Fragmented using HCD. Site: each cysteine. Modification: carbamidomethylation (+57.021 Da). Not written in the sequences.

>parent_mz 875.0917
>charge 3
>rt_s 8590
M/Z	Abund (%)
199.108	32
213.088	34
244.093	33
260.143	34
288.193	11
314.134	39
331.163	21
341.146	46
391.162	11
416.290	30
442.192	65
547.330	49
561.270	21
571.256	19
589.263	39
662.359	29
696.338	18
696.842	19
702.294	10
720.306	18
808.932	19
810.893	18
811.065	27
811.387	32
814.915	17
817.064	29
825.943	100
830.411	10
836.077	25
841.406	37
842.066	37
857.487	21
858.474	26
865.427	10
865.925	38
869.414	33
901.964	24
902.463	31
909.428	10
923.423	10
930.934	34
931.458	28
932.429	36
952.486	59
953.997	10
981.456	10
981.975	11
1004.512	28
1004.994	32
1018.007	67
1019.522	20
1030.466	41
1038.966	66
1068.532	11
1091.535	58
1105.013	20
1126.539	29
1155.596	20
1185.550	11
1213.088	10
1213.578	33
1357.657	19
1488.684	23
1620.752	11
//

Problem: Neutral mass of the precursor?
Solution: 2622.253 Da, from (m/z − 1.00728) × 3.

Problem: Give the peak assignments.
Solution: 199.108 b2 | 213.088 int(PD) | 244.093 int(DQ) | 260.143 int(MK) | 288.193 y3 | 314.134 b3 | 341.146 int(PDQ) | 391.162 int(DQF) | 416.290 y4 | 442.192 b4 | 547.330 y5 | 561.270 a5 | 571.256 b5-H2O | 589.263 b5 | 662.359 y6 | 702.294 b6-H2O | 720.306 b6 | 808.932 y14²⁺ | 841.406 y22³⁺ | 869.414 parent-NH3³⁺ | 901.964 y16²⁺ | 902.463 y16²⁺ isotope | 923.423 b16-NH3²⁺ | 952.486 y17²⁺ | 981.456 b17²⁺ | 1018.007 y18²⁺ | 1030.466 b18-NH3²⁺ | 1038.966 b18²⁺ | 1091.535 y19²⁺ | 1213.088 y21²⁺ | 1620.752 b14

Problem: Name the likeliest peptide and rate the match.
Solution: TPDQFMTADETRNLQNVDMKIGV, almost certain